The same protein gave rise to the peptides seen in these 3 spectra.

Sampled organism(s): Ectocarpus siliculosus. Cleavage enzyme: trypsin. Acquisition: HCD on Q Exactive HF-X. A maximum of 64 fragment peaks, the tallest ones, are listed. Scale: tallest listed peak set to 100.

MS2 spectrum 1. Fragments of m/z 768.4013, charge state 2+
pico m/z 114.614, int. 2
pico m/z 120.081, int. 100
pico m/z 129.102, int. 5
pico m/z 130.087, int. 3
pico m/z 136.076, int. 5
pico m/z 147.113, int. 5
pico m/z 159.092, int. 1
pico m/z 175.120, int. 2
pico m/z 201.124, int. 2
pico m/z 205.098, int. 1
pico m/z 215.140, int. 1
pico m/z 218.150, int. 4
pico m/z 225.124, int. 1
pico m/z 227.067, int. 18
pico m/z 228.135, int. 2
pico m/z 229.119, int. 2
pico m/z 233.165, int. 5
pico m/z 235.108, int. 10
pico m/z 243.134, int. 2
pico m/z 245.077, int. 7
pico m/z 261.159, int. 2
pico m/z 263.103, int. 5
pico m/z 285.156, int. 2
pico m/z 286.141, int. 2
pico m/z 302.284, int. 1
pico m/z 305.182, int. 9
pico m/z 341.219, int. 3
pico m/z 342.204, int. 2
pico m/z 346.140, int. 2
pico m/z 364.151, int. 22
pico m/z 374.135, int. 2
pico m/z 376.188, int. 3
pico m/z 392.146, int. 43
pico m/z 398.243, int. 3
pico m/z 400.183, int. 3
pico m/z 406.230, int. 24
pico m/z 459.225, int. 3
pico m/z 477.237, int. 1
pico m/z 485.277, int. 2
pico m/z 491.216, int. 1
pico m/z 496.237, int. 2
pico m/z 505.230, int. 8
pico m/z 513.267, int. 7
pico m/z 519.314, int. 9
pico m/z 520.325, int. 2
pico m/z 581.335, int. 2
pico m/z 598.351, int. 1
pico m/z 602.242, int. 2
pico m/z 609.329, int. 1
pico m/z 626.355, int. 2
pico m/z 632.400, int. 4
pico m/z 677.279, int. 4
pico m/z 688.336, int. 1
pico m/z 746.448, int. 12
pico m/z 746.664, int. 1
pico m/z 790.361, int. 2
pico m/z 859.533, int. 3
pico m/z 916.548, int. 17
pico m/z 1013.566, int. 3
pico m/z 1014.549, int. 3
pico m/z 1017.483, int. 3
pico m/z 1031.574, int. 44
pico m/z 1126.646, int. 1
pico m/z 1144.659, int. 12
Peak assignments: y1 +K (147.113) | y2 +A (218.150) | y3 +S (305.182) | y4 +T (406.230) | y5 +I (519.314) | y6 +L (632.400) | y7 +N (746.448) | y8 +L (859.533) | y9 +G (916.548) | y10 +D (1031.574) | y11 +I (1144.659) | b2 +(ac)-SD (245.077) | b3 +F (392.146) | b4 +I (505.230) | b6 +DG (677.279) | b7 +L (790.361) | b9 +NL (1017.483) | y1-H2O (129.102) | y1-NH3 (130.087) | y2-NH3 (201.124) | y10-H2O (1013.566) | y10-NH3 (1014.549) | y11-H2O (1126.646) | b2-H2O (227.067) | b3-H2O (374.135) | b5-H2O (602.242) | a3 (364.151) | a4 (477.237) | internal IT (215.140) | internal LN (228.135) | internal ID (229.119) | internal FI-CO (233.165) | internal DF-CO (235.108) | internal FI (261.159) | internal DF (263.103) | internal GLN (285.156) | internal IDG (286.141) | internal LNL (341.219) | internal DFI (376.188) | internal GLNL (398.243) | internal DGLN (400.183) | internal DFID (491.216) | imm. F (120.081)
Candidates:
* (ac)-SDFIDGLNLITSAK (confidence 99%)

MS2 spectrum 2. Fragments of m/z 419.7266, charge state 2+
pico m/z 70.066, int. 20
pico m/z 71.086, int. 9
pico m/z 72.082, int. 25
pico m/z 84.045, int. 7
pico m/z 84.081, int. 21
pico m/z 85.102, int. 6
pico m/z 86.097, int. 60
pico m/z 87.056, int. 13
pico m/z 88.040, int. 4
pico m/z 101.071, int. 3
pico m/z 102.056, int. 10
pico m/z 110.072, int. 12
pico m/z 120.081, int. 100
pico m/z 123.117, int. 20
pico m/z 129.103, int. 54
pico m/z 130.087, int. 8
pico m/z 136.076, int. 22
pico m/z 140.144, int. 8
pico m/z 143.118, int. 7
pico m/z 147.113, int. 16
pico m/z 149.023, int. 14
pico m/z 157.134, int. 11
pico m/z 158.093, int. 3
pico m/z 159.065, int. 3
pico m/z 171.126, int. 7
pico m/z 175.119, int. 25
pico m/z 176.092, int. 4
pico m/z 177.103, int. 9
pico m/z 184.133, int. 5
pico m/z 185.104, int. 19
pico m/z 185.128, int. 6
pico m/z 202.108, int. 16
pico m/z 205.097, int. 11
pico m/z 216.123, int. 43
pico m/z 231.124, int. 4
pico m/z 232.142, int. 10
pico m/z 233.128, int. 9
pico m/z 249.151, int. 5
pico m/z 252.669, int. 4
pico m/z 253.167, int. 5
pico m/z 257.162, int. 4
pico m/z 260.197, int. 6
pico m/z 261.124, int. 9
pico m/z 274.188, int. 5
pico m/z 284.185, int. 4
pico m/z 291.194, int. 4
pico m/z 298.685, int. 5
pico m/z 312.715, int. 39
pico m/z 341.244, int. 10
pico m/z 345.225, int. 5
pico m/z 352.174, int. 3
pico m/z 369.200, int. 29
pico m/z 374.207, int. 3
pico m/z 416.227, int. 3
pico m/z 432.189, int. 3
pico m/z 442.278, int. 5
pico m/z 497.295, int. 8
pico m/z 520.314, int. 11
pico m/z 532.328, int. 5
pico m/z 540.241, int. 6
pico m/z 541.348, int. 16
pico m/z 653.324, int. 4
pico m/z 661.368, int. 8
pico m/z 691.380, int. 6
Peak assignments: y1 +K (147.113) | y2 +I (260.197) | y4 +PY (520.314) | y6 +GN (691.380) | b2 +FG (205.097) | y1-H2O (129.103) | y1-NH3 (130.087) | a2 (177.103) | internal PYI (374.207) | internal GNPY (432.189) | imm. P (70.066) | imm. K-NH3 (84.081) | imm. L/I (86.097) | imm. N (87.056) | imm. F (120.081) | imm. Y (136.076)
Candidates:
* FGNPYIK (confidence 99%)

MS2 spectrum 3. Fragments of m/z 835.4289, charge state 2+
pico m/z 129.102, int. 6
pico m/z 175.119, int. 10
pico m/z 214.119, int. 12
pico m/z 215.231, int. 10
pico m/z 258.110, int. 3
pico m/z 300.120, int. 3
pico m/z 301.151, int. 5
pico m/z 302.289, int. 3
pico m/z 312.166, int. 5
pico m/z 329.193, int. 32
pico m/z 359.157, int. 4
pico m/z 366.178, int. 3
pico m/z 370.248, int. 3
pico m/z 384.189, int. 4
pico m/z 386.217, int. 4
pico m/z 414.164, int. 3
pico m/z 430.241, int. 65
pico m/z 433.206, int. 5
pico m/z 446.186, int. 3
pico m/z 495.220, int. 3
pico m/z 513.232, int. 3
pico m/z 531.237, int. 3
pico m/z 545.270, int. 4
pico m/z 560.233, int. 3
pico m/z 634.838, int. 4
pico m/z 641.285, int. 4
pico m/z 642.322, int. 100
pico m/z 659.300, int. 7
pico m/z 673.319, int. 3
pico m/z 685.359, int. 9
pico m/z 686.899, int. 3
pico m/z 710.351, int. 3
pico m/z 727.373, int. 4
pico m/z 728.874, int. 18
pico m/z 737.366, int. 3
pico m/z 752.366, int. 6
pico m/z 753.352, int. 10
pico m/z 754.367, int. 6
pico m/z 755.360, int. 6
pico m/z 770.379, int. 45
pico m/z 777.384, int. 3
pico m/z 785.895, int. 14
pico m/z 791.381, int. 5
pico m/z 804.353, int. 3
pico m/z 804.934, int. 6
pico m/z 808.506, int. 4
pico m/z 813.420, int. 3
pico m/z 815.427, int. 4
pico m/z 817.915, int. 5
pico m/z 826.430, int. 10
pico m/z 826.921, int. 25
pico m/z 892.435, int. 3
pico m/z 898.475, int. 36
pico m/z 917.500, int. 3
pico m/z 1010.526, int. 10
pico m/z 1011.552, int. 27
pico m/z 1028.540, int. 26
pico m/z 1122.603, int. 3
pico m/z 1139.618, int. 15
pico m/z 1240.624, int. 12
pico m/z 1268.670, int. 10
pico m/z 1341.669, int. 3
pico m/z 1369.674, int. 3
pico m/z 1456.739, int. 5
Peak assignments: y1 +R (175.119) | y3 +PG (329.193) | y4 +T (430.241) | y5 +D (545.270) | y6 +P (642.322) | y7 +Q (770.379) | y8 +K (898.475) | y9 +L (1011.552) | y10 +Q (1139.618) | y11 +E (1268.670) | y11^2 (634.838) | y12^2 +T (685.359) | y13 +S (1456.739) | y13^2 (728.874) | y14^2 +N (785.895) | b2 +VN (214.119) | b3 +S (301.151) | b5 +TE (531.237) | b6 +Q (659.300) | b9 +LKQ (1028.540) | b11 +PD (1240.624) | b12 +T (1341.669) | y3-NH3 (312.166) | y7-H2O (752.366) | y7-NH3 (753.352) | y14-NH3^2 (777.384) | b4-H2O (384.189) | b5-H2O (513.232) | b6-H2O (641.285) | b7-H2O (754.367) | b7-NH3 (755.360) | b9-H2O (1010.526) | precursor-H2O^2 (826.430) | precursor-NH3^2 (826.921) | internal EQ (258.110) | internal TEQ (359.157) | internal QLK (370.248) | internal STEQ (446.186)
Candidates:
* VNSTEQLKQPDTPGR (confidence 99%)

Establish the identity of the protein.
mannitol 2-dehydrogenase (Esi_0135_0010, D7FJL9).

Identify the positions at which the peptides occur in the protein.
SDFIDGLNLITSAK (2-15), VNSTEQLKQPDTPGR (86-100), FGNPYIK (524-530).

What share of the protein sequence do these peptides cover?
5% of the protein: 36 of 666 residues.